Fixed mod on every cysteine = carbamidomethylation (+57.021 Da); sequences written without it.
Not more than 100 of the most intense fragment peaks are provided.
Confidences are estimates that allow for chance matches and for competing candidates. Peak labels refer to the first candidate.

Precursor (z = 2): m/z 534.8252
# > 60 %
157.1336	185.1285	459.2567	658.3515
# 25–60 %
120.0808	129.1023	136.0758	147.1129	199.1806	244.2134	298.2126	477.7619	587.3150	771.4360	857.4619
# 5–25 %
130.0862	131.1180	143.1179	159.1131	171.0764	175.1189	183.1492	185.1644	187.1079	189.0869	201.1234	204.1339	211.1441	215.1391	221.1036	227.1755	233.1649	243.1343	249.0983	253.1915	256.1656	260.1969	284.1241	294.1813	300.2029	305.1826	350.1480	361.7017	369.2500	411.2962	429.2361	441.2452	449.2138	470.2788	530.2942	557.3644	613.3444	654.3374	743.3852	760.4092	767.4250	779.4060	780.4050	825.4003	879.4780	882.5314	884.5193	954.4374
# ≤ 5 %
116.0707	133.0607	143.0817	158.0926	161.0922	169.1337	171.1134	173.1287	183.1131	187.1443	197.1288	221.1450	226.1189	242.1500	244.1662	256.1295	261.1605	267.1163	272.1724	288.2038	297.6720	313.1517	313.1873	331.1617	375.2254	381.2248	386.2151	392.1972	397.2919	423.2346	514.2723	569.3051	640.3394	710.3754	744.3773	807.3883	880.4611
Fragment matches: {"129.1023": "y(1)-H2O", "130.0862": "y(1)-NH3", "147.1129": "y(1)", "157.1336": "a(2)", "185.1285": "b(2)", "187.1079": "y(2)-NH3", "199.1806": "int. IL-CO", "204.1339": "y(2)", "226.1189": "int. GAP", "227.1755": "int. IL", "242.1500": "int. LAG", "256.1295": "int. PGT", "298.2126": "b(3)", "305.1826": "y(3)", "313.1517": "int. PGTG", "313.1873": "int. LAGA", "411.2962": "b(4)", "441.2452": "y(5)-H2O", "459.2567": "y(5)", "530.2942": "y(6)", "569.3051": "y(7)-H2O", "587.3150": "y(7)", "640.3394": "y(8)-H2O", "658.3515": "y(8)", "771.4360": "y(9)", "884.5193": "y(10)"}
ID: AILLAGAPGTGK 0.99
Mods: none; Formula: C48H85N13O14; Theoretical neutral mass: 1067.6339 Da; Bond coverage: 9 of 11; Species: Entamoeba histolytica; Residues whose order the peaks leave open: A1-I2, P8-G9
Likely co-fragmented peptide: IEDTSFDLK, 2+, precursor 534.27. Ions: b(2) 243.1343, y(2) 260.1969, y(3) 375.2254, y(6) 710.3754, y(7) 825.4003, y(8) 954.4374

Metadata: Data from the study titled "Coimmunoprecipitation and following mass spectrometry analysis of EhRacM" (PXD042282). Sample organism: Entamoeba histolytica HM-1:IMSS. Conditions of this sample: strain: HM-1:IMSS; material: trophozoites; genotype: HA-EhRacM overexpression; treatment: DSP crosslinking; medium: BIS medium; extract: anti-HA co-immunoprecipitation eluate. The peptides come from proteins digested with trypsin. The instrument was Orbitrap Fusion Lumos.